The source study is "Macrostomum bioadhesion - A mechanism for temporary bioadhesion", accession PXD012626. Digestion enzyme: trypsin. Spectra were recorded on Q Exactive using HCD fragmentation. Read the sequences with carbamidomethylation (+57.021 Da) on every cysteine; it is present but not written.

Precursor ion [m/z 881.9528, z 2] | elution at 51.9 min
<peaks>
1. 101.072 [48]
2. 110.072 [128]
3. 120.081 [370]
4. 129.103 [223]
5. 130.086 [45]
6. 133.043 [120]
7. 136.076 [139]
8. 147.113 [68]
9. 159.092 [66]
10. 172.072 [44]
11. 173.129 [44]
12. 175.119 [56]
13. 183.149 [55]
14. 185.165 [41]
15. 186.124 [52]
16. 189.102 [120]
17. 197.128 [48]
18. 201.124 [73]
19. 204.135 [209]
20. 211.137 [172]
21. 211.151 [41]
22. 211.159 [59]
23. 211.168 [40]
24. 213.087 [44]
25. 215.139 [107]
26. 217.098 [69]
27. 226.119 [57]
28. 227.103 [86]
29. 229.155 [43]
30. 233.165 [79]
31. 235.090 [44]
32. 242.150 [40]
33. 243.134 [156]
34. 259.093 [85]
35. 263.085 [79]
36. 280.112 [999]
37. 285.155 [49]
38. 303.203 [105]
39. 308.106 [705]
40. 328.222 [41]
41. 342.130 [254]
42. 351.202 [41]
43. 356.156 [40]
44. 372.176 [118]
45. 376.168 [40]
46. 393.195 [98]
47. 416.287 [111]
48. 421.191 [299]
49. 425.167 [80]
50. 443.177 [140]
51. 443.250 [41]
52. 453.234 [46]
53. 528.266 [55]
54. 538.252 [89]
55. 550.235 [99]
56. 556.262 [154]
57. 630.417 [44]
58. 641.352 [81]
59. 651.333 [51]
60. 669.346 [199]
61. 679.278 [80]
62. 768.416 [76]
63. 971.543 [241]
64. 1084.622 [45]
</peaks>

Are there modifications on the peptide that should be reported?
No modifications to list.

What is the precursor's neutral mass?
Computed: 1761.891 Da. Method: (m/z − 1.00728) × 2.

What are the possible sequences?
  CFIEEIPEDTLLVGK, high

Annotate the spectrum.
imm. F: 120.081
y1-H2O: 129.103
y1-NH3: 130.086
a1: 133.043
y1: 147.113
y2-H2O: 186.124
int(TL-H2O): 197.128
y2: 204.135
int(TL): 215.139
int(PE): 227.103
int(IE): 243.134
int(EE): 259.093
a2: 280.112
y3: 303.203
b2: 308.106
int(TLL): 328.222
int(PED): 342.130
int(IEE): 372.176
a3: 393.195
y4: 416.287
b3: 421.191
int(PEDT): 443.177
int(DTLL): 443.250
b4: 550.235
int(PEDTL): 556.262
y6: 630.417
int(PEDTLL): 669.346
b5: 679.278
y9: 971.543
y10: 1084.622

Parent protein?
GOLD domain-containing protein (A0A1I8I6E7), residues 17 to 31; it is shared, with other genes numbering 4.

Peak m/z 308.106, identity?
At m/z 308.106 the ion is b2, which denotes the first 2 residues (CF), charge 1+.

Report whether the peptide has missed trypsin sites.
Missed cleavages: none.